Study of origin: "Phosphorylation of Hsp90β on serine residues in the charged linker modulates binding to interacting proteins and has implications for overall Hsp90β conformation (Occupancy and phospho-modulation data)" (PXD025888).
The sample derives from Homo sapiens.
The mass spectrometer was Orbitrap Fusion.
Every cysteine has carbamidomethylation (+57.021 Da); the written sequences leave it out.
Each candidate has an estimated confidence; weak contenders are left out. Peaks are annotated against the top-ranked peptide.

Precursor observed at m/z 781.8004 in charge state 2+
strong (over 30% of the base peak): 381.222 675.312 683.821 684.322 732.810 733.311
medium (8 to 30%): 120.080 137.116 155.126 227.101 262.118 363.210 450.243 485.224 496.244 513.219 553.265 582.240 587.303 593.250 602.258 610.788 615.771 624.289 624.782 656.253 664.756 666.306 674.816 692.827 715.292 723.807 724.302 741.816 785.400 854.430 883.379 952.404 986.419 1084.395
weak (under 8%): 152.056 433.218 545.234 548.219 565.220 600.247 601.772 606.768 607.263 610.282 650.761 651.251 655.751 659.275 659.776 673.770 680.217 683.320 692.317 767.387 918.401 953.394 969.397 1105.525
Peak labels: {"155.126": "y1 +K(+8.01)", "381.222": "y3 +PE", "548.219": "y4 +S(+79.97)", "883.379": "y7 +PTH", "262.118": "b2 +FN", "513.219": "b5 +GGH", "680.217": "b6 +S(+79.97)", "137.116": "y1-H2O", "363.210": "y3-H2O", "450.243": "y4-H3PO4", "587.303": "y5-H3PO4", "785.400": "y7-H3PO4", "952.404": "y8-H3PO4", "545.234": "y9-H3PO4++", "602.258": "y11-H3PO4++", "659.275": "y12-H3PO4++", "582.240": "b6-H3PO4", "1084.395": "b10-H3PO4", "655.751": "b12-H3PO4++", "485.224": "a5", "732.810": "prec-H3PO4++", "120.080": "imm. F", "656.253": "b12-H3PO4++ isotope", "659.776": "y12-H3PO4++ isotope", "733.311": "prec-H3PO4++ isotope", "953.394": "y8-H3PO4 isotope"}
Top hit: FNGGHS(+79.97)PTHS(+79.97)PEK(+8.01)
Match probability: 99%
Next best: none
PTMs: phosphorylation on S6, phosphorylation on S10 and a heavy SILAC label on K13
Molecular formula: C54[13C]6H89N17[15N]2O26P2
Calculated monoisotopic mass: 1561.5843 Da
Matched intensity: 42%
Bonds covered: 6 of 12
From protein: CD2-associated protein (CD2AP, Q9Y5K6)
Measured neutral mass: 1561.586 Da
Stretches of unproven order: F1-N2, G3-H5, P7-H9, P11-E12